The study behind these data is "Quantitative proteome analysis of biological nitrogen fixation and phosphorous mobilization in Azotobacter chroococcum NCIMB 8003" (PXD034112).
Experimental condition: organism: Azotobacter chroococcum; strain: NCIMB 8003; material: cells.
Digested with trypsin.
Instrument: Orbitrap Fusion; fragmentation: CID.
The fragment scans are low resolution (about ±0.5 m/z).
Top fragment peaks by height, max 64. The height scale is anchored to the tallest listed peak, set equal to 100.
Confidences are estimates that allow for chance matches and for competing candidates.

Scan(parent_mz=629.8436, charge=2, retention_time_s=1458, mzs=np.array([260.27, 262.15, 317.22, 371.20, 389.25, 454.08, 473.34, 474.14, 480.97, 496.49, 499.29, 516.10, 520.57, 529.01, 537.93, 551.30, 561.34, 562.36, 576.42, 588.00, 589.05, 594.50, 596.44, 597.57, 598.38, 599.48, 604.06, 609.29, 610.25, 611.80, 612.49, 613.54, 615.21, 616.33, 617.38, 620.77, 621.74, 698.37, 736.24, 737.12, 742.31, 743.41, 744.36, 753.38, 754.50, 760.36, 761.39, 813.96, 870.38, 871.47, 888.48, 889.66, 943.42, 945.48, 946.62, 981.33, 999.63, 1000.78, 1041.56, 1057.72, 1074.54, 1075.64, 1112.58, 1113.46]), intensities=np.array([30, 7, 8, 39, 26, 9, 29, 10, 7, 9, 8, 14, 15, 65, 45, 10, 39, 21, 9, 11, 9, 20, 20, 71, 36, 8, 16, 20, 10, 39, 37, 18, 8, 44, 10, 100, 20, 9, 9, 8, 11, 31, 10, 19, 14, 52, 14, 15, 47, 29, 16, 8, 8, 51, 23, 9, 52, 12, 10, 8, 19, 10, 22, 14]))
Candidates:
1) ALEGKQAGDELK (prob. 99%)
Modifications: none; Formula: C53H91N15O20; Monoisotopic mass: 1257.6565 Da; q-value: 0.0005
Fragment assignments: y2 (260.27), b4 (371.20), y3 (389.25), y9^2 (473.34), b5 (499.29), y10^2 (537.93), y5 (561.34), y11^2 (594.50), b6-H2O (609.29), b6-H2O+i (610.25), precursor-H2O^2 (620.77), b7 (698.37), y7 (760.36), y7+i (761.39), b9 (870.38), y8 (888.48), y8+i (889.66), y9 (945.48), y9+i (946.62), b10 (999.63), b10+i (1000.78), y10-NH3 (1057.72), y10 (1074.54), y10+i (1075.64), b11 (1112.58), b11+i (1113.46)